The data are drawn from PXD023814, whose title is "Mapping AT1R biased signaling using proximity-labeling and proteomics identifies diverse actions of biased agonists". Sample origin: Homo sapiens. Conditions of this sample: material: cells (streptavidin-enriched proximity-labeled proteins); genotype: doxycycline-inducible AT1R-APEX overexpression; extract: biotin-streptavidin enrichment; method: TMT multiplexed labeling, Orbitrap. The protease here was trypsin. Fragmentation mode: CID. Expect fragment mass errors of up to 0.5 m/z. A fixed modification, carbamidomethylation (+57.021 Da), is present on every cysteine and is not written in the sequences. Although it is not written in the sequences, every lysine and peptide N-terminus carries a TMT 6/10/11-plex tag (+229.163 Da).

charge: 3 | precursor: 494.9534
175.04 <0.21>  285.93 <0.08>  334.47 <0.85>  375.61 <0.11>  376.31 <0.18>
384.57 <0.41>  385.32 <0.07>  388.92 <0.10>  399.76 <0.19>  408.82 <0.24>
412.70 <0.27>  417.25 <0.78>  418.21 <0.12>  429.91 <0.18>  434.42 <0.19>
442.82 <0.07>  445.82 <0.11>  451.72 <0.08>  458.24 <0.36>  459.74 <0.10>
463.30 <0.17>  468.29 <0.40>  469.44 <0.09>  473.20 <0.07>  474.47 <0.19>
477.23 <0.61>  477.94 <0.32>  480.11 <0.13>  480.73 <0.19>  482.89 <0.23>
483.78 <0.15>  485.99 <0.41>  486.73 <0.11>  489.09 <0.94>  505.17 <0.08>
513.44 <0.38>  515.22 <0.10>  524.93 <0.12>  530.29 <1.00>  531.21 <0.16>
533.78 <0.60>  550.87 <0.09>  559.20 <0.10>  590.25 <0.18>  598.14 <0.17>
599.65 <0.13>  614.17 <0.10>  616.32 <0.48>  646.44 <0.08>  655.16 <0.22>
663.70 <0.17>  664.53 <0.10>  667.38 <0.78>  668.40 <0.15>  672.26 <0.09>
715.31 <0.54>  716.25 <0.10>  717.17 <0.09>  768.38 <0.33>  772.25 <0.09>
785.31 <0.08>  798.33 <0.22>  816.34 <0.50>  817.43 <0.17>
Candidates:
1. IDGTVTHLLER (prob. 99%)
PTMs: only the fixed ones; Backbone bonds with an ion: 9 of 10; Taxon: Homo sapiens; Neutral mass: 1481.838 Da; Order taken from the database: I1-D2
Identified fragments: [(175.04, "y1 +R"), (417.25, "y3 +LE"), (530.29, "y4 +L"), (667.38, "y5 +H"), (334.47, "y5++"), (768.38, "y6 +T"), (384.57, "y6++"), (434.42, "y7++ +V"), (513.44, "y9++ +GT"), (458.24, "b2 +ID"), (515.22, "b3 +G"), (616.32, "b4 +T"), (715.31, "b5 +V"), (816.34, "b6 +T"), (408.82, "b6++"), (477.23, "b7++ +H"), (533.78, "b8++ +L"), (590.25, "b9++ +L"), (655.16, "b10++ +E"), (524.93, "b8-H2O++"), (489.09, "precursor-H2O+++"), (418.21, "y3 isotope"), (531.21, "y4 isotope"), (668.40, "y5 isotope"), (716.25, "b5 isotope"), (817.43, "b6 isotope")]